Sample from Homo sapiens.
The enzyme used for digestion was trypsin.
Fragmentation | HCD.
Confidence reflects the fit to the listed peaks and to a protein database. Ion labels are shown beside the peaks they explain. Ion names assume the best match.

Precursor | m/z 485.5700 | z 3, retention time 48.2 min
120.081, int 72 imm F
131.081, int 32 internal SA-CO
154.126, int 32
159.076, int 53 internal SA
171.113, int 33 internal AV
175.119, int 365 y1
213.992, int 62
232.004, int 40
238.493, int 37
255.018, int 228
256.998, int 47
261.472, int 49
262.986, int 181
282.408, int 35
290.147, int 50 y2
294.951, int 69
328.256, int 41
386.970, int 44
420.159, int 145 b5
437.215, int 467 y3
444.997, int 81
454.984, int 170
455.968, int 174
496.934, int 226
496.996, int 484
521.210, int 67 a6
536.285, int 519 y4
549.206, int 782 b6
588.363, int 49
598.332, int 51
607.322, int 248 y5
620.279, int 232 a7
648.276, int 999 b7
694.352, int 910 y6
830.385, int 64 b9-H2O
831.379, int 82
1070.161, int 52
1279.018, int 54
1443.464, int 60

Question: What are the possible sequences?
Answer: [-17.0265]-QGHGGEVISAVFDR
Probability: 99%

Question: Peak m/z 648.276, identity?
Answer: The signal at m/z 648.276 is annotated b7: the first 7 residues (QGHGGEV), charge 1+.

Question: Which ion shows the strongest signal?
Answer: mz=648.276; ion=b7; description=the first 7 residues (QGHGGEV), charge 1+

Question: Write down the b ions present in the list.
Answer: b5, b6 and b7.

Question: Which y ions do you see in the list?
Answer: y1, y2, y3, y4, y5 and y6.